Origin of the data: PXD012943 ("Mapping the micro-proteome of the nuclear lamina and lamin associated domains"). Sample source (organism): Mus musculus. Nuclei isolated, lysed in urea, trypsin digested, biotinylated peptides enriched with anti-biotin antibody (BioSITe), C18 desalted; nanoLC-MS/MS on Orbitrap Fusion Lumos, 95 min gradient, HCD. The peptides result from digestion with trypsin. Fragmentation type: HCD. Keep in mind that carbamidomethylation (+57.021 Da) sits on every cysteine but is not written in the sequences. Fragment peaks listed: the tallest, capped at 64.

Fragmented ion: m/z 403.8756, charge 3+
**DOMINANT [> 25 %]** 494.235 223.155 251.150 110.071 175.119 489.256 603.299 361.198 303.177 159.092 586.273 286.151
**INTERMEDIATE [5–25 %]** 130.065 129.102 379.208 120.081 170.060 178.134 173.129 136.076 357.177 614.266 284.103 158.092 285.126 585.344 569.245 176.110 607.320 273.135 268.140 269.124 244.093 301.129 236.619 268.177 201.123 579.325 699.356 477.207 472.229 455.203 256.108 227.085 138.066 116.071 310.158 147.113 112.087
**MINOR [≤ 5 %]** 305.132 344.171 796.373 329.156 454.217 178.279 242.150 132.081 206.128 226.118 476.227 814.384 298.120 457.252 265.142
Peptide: HIQDLNWQR
Assignment confidence: 0.99
Other candidates: none
Calculated monoisotopic mass: 1208.6051 Da; Explained intensity: 75%; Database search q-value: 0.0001; Source protein: Pre-mRNA-splicing factor SPF27 (Bcas2, Q9D287); Protein positions: 159-167
Peaks accounted for: 175.119 y1, 303.177 y2, 489.256 y3, 603.299 y4, 251.150 b2, 379.208 b3, 494.235 b4, 607.320 b5, 158.092 y1-NH3, 286.151 y2-NH3, 472.229 y3-NH3, 236.619 y3-NH3^2, 586.273 y4-NH3, 699.356 y5-NH3, 814.384 y6-NH3, 361.198 b3-H2O, 476.227 b4-H2O, 477.207 b4-NH3, 223.155 a2, 579.325 a5, 242.150 internal IQ, 244.093 internal QD, 273.135 internal NW-CO, 301.129 internal NW, 357.177 internal IQD, 110.071 Imm-H, 112.087 Imm-R-NH3, 159.092 Imm-W